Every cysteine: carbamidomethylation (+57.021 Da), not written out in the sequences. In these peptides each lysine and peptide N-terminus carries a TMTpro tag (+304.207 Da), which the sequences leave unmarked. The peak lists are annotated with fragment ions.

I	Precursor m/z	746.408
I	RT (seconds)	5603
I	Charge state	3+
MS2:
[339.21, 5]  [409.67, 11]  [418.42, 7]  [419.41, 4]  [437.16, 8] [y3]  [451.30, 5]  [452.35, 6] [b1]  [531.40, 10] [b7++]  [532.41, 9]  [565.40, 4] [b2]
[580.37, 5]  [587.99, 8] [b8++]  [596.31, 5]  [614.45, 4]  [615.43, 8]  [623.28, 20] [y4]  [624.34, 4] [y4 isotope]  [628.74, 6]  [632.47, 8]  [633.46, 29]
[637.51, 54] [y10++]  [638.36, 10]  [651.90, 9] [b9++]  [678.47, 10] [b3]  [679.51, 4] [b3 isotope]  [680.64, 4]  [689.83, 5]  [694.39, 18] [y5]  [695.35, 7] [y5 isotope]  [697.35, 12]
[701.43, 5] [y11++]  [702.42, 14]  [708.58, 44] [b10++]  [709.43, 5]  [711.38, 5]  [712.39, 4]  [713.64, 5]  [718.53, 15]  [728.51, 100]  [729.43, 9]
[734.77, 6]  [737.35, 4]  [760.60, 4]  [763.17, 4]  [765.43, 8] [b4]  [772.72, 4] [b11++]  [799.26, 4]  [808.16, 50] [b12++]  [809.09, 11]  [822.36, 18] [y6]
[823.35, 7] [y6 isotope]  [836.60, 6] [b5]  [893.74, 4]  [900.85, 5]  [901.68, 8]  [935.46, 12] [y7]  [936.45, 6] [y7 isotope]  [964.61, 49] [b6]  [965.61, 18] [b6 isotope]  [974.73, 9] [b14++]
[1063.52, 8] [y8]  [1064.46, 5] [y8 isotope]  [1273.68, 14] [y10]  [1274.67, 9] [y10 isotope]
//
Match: FLLSAQPLQLQAWM[+15.9949]DR
Match confidence: 99%
Elemental formula: C96[13C]7H162N24[15N]2O27S | Calculated monoisotopic mass: 2236.1999 Da | Explained intensity: 56% | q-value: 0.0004 | Protein match: Arrestin-C (ARR3, P36575) | Position in protein: 187-202 | Taxon: Homo sapiens | Precursor neutral mass: 2236.202 Da

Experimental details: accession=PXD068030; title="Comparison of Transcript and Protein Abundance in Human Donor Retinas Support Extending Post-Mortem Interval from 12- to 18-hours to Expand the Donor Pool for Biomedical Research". The sample under study is from Homo sapiens. Digestion: trypsin. Peptides were fragmented with CID and the spectra were recorded on Orbitrap Eclipse. Fragment masses are of low resolution, good to about 0.5 m/z.